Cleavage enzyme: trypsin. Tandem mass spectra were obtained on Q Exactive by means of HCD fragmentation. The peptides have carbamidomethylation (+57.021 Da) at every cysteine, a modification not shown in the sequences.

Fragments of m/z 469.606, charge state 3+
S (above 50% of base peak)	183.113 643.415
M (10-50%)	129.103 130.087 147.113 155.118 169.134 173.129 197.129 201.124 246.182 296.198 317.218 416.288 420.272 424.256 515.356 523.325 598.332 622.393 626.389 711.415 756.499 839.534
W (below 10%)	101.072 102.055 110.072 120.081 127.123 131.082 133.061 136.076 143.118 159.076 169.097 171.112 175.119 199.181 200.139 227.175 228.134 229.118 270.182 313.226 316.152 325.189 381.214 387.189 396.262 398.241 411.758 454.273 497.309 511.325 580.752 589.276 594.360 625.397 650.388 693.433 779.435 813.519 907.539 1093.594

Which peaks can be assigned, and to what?
147.113 y1 +K; 246.182 y2 +V; 598.332 y6; 711.415 y7 +L; 907.539 y9 +PV; 454.273 y9 2+; 1093.594 y11 +DA; 201.124 b2 +IS; 129.103 y1-H2O; 130.087 y1-NH3; 183.113 b2-H2O; 296.198 b3-H2O; 173.129 a2; 270.182 VLG internal; 316.152 SLD internal; 387.189 SLDA internal; 110.072 immonium H

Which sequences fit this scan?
{"ISLDAPVLGASHVK": "very strong, 99%"}

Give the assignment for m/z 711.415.
m/z 711.415 is identified as y7, representing the last 7 residues (LGASHVK), charge 1+.